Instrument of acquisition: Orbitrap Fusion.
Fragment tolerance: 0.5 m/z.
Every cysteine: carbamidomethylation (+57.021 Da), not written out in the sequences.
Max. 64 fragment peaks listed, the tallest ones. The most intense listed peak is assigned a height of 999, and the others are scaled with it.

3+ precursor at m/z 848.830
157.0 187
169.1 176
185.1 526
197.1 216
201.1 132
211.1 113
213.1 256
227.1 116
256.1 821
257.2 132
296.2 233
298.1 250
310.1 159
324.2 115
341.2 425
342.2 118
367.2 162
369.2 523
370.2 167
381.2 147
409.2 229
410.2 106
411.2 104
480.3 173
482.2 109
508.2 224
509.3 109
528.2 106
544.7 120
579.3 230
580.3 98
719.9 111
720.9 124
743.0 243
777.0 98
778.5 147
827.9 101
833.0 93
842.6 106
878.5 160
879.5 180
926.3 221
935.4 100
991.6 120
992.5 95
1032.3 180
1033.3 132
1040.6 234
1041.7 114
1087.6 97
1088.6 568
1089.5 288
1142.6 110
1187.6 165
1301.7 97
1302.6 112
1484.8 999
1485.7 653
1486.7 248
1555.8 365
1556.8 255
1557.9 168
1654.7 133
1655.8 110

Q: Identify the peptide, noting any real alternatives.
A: LAAIIPDPVVAPSIVPVLK[Label:13C(6)15N(2)]DEVDR[Label:13C(6)15N(4)], probability 99%

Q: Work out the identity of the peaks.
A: a2 = 157.0 | y1 or b2 = 185.1 | b3 = 256.1 | a4 = 341.2 | b4 = 369.2 | b4 isotope = 370.2 | y3-H2O = 381.2 | b5 = 482.2 | y4 = 528.2 | b6 or b12 2+ = 579.3 | b15-H2O 2+ = 719.9 | y13 2+ = 743.0 | y14 2+ = 778.5 | y15 2+ = 827.9 | y17 2+ = 926.3 | y8 = 991.6 | y8 isotope = 992.5 | y19 2+ = 1032.3 | y9 = 1088.6 | y9 isotope = 1089.5 | y10 = 1187.6 | y13 = 1484.8 | y13 isotope = 1485.7 | y14 = 1555.8 | y14 isotope = 1556.8

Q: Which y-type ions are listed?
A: y4, y8, y9, y10, y13, y14, y15, y17 and y19.

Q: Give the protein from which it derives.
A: Cleavage stimulation factor subunit 3 (CSTF3, Q12996), residues 554 to 577.